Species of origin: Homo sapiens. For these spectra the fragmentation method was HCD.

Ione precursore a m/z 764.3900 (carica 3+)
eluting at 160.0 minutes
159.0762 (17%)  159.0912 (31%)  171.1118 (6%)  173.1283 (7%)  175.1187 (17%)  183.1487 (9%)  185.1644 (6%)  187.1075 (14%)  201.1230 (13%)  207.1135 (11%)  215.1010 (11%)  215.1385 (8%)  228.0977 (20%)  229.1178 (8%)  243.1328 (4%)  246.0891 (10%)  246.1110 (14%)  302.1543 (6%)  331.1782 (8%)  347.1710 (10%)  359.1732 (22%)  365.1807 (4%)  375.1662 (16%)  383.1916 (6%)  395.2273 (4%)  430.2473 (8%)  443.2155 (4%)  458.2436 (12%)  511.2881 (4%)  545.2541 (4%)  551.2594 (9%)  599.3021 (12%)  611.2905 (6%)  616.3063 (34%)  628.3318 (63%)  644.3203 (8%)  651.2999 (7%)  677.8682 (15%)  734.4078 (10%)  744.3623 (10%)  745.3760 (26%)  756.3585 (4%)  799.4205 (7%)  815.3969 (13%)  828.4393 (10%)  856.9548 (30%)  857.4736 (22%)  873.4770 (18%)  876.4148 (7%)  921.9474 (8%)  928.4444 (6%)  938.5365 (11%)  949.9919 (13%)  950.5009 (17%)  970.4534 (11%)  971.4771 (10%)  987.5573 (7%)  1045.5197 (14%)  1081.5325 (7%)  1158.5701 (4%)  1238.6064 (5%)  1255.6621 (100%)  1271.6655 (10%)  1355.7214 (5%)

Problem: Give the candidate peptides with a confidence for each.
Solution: SASFWGGMLVPIGDKPSSIADR
Estimated probability: 0.99

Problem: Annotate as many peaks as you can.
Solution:
159.0762 → b2
159.0912 → immonium W
171.1118 → int IG
173.1283 → int SI-CO
175.1187 → y1
201.1230 → int SI
228.0977 → b3-H2O
246.0891 → int GGM
246.1110 → b3
302.1543 → int GML
359.1732 → int GGML
375.1662 → b4-H2O
383.1916 → int PIGD
511.2881 → int PIGDK
628.3318 → y12++
677.8682 → y13++
734.4078 → y14++
745.3760 → y7
828.4393 → y16++
856.9548 → y17++
873.4770 → y8
949.9919 → y18++
950.5009 → y18++ 13C
971.4771 → y9-NH3
1045.5197 → y10
1255.6621 → y12

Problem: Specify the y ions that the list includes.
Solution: y1, y7, y8, y10, y12, y13, y14, y16, y17 and y18.